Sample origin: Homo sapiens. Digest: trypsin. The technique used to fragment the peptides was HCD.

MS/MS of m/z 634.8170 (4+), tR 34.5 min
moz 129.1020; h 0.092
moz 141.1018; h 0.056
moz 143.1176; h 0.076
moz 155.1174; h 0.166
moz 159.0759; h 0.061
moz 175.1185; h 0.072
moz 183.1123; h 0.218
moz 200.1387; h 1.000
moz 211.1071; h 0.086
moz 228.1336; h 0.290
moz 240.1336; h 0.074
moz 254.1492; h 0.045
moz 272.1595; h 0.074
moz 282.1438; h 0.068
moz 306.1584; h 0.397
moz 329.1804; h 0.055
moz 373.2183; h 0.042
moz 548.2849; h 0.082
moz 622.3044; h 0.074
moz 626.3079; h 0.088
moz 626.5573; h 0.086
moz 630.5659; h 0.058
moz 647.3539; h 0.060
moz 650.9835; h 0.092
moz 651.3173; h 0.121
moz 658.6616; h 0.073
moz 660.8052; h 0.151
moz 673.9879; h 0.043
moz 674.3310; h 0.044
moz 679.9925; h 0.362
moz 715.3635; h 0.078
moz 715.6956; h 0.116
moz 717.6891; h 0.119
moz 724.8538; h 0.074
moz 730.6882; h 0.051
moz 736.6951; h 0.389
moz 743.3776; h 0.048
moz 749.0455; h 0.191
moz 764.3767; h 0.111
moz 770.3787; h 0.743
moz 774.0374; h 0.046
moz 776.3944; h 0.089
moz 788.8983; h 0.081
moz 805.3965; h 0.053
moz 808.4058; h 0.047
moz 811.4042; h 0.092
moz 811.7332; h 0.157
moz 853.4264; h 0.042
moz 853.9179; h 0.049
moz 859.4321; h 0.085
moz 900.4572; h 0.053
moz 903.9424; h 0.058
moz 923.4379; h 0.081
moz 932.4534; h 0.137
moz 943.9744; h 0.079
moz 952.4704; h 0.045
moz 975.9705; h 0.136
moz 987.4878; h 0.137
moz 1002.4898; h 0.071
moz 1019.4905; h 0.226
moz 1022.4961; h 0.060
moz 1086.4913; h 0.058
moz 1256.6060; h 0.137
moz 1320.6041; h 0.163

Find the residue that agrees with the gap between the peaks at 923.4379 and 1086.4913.
The interval measures 163.0534 and matches tyrosine (Y), residue mass 163.0633.

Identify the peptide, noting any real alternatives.
NLTGLSSGTEKKPHYM(+15.99)EVLEMR (confidence 99%)

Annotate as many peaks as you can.
y1 (175.1185); y2 (306.1584); y4 (548.2849); y5 (647.3539); y6 (776.3944); y7 (923.4379); y8 (1086.4913); y10 (1320.6041); y10++ (660.8052); y11++ (724.8538); y12++ (788.8983); y13++ (853.4264); y14++ (903.9424); y15++ (932.4534); y16++ (975.9705); y16+++ (650.9835); y17++ (1019.4905); y17+++ (679.9925); y18+++ (717.6891); y19+++ (736.6951); y20+++ (770.3787); b2 (228.1336); b3 (329.1804); y7-CH4SO (859.4321); y8-CH4SO (1022.4961); y10-CH4SO (1256.6060); y15-CH4SO++ (900.4572); y16-CH4SO++ (943.9744); y17-CH4SO++ (987.4878); b2-NH3 (211.1071); a2 (200.1387); prec-NH3++++ (630.5659); internal TG (159.0759); internal LTG-H2O (254.1492); internal LTG (272.1595); y16+++ M+1 (651.3173)